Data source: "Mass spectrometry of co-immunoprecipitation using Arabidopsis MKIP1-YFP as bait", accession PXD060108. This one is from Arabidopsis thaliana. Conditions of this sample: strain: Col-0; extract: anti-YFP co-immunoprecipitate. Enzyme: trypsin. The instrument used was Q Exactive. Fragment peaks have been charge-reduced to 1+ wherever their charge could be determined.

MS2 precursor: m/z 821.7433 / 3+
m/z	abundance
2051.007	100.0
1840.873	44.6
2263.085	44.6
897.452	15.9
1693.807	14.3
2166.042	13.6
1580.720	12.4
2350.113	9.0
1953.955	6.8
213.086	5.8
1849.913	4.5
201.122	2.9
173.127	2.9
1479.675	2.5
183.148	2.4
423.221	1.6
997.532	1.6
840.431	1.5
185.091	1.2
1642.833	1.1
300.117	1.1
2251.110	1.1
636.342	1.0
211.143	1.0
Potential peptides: {"ISPDPIFLTSEASSVGGFYAINR with a sodium ion in place of a proton (+21.982 Da) (unlocalised)": "fairly high"}
Interpreted peaks:
mz,ion
173.127,a2
183.148,int PI-CO
185.091,int SP
201.122,b2
211.143,int PI
213.086,int PD
300.117,int SPD
423.221,int PDPI
636.342,y5
840.431,y7
897.452,y8
1479.675,y14
1580.720,y15
1693.807,y16
1840.873,y17
1953.955,y18
2051.007,y19
2166.042,y20
2263.085,y21
2350.113,y22